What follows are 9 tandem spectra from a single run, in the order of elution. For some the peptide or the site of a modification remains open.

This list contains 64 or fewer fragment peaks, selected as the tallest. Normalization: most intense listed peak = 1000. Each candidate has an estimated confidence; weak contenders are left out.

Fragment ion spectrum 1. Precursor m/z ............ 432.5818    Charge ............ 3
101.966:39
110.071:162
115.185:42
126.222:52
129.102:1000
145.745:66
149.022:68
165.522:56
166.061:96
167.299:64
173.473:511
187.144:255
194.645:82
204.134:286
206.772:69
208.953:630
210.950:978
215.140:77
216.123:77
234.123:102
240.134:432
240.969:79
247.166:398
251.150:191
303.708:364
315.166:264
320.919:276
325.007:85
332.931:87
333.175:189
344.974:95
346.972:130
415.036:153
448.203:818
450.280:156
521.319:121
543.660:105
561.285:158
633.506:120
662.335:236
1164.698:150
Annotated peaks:
mz,ion
110.071,imm H
204.134,y2
251.150,b2
315.166,y3-H2O
333.175,y3
448.203,y4
450.280,b4
521.319,b5
561.285,y5
662.335,y6
Proposed sequence: LHKAALTIDEKG
Confidence in the match: 99%
Other contenders: none in contention

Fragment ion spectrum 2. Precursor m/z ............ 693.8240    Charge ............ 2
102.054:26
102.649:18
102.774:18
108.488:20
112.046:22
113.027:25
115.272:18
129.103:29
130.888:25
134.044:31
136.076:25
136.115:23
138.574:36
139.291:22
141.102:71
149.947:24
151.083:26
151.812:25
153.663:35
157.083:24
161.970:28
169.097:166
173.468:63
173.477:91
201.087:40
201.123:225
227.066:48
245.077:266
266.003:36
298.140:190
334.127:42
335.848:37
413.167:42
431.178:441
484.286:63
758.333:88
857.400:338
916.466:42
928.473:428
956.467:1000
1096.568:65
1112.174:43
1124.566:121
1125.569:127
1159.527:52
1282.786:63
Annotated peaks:
mz,ion
102.054,imm E
134.044,y1
141.102,internal PA-CO
169.097,internal PA
201.087,internal AE
201.123,a2
245.077,y2-H2O
298.140,internal PAE
334.127,y3
413.167,y4-H2O
431.178,y4
484.286,internal ERVV
758.333,b6
857.400,b7
928.473,a8
956.467,b8
1096.568,a10
1124.566,b10
1125.569,b10 13C
Proposed sequence: DLEDERVVPAED
Confidence in the match: 95%
Other contenders: none in contention

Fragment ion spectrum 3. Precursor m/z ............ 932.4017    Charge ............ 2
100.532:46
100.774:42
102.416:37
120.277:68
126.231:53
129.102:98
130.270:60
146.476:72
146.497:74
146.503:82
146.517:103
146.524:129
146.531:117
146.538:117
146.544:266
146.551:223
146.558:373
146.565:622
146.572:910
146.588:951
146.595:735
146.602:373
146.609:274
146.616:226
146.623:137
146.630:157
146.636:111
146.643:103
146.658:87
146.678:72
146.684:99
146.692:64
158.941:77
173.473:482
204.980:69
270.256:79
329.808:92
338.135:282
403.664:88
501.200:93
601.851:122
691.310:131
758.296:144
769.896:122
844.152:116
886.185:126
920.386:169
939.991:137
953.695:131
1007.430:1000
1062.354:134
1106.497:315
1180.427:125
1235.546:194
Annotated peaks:
mz,ion
338.135,b3
501.200,b4
758.296,b6
920.386,y7
1007.430,y8
1106.497,y9
1235.546,y10
Proposed sequence: [-17.0265]-QPEYQEVSTEEQREE
Confidence in the match: 90%
Other contenders: none in contention

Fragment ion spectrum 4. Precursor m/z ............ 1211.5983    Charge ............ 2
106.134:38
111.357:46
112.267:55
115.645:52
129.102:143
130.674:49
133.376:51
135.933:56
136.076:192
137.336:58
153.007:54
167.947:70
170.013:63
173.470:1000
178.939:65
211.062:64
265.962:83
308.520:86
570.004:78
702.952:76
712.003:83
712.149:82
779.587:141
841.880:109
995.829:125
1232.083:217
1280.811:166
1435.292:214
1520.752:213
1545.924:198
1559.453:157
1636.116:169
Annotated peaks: none made
Proposed sequence: no reliable match

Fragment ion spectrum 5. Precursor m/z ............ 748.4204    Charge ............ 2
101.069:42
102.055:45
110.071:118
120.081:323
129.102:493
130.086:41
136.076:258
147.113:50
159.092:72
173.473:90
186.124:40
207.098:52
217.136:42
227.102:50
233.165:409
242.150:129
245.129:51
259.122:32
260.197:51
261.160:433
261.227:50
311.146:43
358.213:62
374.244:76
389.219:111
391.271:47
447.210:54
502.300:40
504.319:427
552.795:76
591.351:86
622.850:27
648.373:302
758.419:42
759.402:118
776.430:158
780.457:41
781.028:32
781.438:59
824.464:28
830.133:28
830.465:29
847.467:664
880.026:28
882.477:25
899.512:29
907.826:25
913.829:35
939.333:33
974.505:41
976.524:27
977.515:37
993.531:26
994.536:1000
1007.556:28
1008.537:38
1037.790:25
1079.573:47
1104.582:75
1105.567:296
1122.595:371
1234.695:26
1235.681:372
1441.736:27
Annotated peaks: none made
Proposed sequence: unidentified

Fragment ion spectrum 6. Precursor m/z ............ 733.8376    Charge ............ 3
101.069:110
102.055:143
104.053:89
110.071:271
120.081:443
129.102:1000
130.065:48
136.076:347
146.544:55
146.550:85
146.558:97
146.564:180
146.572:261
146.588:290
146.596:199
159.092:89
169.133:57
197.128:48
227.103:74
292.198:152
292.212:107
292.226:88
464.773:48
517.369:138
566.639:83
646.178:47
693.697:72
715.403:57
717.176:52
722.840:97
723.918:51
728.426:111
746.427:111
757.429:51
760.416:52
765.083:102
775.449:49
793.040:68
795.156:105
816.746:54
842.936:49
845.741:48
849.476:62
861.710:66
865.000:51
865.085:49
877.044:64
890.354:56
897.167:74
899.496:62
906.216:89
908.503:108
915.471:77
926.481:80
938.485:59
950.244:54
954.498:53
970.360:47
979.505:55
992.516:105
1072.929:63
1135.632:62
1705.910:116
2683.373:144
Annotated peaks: none made
Proposed sequence: unassigned

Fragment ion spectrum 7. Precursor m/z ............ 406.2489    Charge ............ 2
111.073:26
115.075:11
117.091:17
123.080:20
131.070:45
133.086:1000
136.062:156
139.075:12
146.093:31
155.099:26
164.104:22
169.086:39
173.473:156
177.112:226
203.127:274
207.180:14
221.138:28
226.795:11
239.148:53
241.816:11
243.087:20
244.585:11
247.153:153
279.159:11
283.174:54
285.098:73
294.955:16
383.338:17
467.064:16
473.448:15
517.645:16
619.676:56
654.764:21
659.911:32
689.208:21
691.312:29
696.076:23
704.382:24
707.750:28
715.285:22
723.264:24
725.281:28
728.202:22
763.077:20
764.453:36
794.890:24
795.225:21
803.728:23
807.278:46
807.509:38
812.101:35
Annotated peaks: none made
Proposed sequence: no reliable match

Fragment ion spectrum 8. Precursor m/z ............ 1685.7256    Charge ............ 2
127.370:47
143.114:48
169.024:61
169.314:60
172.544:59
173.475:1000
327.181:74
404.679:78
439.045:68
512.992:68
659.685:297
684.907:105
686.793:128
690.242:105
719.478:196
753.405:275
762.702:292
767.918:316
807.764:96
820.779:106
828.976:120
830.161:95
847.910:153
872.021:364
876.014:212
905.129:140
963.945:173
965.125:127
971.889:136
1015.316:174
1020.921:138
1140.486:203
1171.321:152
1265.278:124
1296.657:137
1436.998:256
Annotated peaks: none made
Proposed sequence: unknown

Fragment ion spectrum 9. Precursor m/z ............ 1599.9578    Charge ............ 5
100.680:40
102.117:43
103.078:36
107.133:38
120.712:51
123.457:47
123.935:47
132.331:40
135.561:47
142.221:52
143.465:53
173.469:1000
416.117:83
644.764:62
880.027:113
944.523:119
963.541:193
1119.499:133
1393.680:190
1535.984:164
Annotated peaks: none made
Proposed sequence: no confident match

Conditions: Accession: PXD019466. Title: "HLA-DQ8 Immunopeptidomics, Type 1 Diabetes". Taxonomy: Homo sapiens. Sample details: material: B lymphoblastoid cells (EBV-transformed), HLA-DQ8 immunopurified peptides; extract: anti-HLA-DQ immunoaffinity, acid elution. Was there a digestion step? No, the peptides were measured without protease treatment. Mass spectrometer used: Orbitrap Fusion.